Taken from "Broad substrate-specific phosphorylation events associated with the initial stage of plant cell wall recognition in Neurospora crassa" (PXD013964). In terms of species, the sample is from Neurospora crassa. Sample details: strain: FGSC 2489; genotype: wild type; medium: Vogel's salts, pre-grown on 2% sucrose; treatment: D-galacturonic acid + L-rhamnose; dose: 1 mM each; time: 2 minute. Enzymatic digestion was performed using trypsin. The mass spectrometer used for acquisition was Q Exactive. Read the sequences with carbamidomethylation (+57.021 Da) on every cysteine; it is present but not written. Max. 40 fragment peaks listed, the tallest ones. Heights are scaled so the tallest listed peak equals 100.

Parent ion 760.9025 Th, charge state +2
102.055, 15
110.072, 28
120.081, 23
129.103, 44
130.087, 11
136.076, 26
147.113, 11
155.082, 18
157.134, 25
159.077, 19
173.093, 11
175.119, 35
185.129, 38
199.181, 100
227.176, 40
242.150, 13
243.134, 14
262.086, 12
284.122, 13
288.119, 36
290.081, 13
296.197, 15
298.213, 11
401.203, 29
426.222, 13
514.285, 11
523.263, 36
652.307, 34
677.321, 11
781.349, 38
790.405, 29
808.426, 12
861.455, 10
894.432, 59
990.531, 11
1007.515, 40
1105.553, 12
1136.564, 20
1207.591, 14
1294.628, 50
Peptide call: IISAEILEEGYGAR, confident
Formula: C67H109N17O23
Monoisotopic mass: 1519.7882 Da
Precursor error: +1.5 ppm
Matched intensity: 63%
Backbone bonds with an ion: 9 of 13
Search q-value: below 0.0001
From protein: Mannose-1-phosphate guanyltransferase (NCU02414, Q7S4E5)
Taxon: Neurospora crassa
Measured neutral mass: 1519.790 Da
Labelled peaks: {"y1 +R": 175.12, "y5": 523.26, "y6 +E": 652.31, "y7 +E": 781.35, "y8 +L": 894.43, "y9 +I": 1007.52, "y10 +E": 1136.56, "y11 +A": 1207.59, "y12 +S": 1294.63, "b2 +II": 227.18, "b5 +SAE": 514.29, "b3-H2O": 296.20, "a2": 199.18, "int SA": 159.08, "int EI": 243.13, "int SAE": 288.12, "int ISAE": 401.20, "Imm-E": 102.06, "Imm-Y": 136.08}